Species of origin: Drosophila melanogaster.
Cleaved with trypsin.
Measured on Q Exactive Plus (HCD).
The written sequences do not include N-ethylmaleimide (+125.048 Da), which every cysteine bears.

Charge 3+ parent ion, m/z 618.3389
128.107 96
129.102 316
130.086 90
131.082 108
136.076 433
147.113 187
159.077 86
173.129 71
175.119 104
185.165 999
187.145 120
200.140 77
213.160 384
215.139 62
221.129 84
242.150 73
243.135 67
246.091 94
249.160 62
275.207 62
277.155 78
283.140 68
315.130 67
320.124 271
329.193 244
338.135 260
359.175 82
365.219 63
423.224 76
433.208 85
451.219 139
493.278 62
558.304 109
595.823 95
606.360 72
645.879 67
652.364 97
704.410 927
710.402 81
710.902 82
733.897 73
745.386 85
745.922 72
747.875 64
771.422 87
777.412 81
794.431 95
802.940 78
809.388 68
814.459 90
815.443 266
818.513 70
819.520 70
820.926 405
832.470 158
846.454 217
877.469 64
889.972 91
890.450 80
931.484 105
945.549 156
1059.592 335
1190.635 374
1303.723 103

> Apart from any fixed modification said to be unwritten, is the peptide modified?
Nope.

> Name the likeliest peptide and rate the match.
1. VLSSYIMNIQPANFKK [very high]

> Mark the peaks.
129.102	y1-H2O
130.086	y1-NH3
136.076	Y immonium
147.113	y1
185.165	a2
213.160	b2
242.150	internal-IQ
246.091	internal-MN
249.160	internal-YI-CO
275.207	y2
277.155	internal-YI
283.140	internal-PAN
320.124	internal-SSY-H2O
338.135	internal-SSY
359.175	internal-IMN
451.219	internal-LSSY
558.304	internal-PANFK
595.823	y10++
652.364	y11++
704.410	y6
733.897	y12++
777.412	y13++
815.443	y7-NH3
820.926	y14++
832.470	y7
877.469	y15++
890.450	b8-H2O
945.549	y8
1059.592	y9
1190.635	y10
1303.723	y11
Likely co-fragmented peptide: ASSNAEVDEKLVLQFAK/3 at m/z 616.99, with b2 159.077, y3 365.219, y4 493.278, y5 606.360, y7 818.513